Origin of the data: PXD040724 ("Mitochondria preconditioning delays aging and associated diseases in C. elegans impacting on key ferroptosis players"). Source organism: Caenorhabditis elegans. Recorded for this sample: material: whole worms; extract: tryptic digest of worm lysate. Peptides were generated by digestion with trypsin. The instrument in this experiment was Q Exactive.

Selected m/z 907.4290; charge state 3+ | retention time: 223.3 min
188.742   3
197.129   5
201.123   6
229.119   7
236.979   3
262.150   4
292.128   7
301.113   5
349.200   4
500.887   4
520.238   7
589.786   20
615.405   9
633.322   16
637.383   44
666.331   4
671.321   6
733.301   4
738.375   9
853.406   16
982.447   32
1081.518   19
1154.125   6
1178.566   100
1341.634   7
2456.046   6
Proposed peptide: DLYQLVEAFANDYPVEDYAELSR
Confidence: probable, 90%
Could also be: nothing close
PTMs: none
Calculated mass: 2719.2653 Da
Error: -0.1 ppm
Matched intensity: 75%
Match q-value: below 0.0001
From protein: Protein phosphatase fem-2 (fem-2, P49594)
Residues: 380-402
Species: Caenorhabditis elegans
Residues whose order the peaks leave open: D1-L2, Y3-Q4, V6-D12, Y18-L21, S22-R23
Fragment assignments:
197.13  PV internal
201.12  a2+
229.12  b2+
262.15  y2+
292.13  YQ internal
301.11  AND internal
520.24  b4+
589.79  y10++
633.32  b5+
671.32  y11++
738.38  y6+
853.41  y7+
982.45  y8+
1081.52  y9+
1178.57  y10+
1341.63  y11+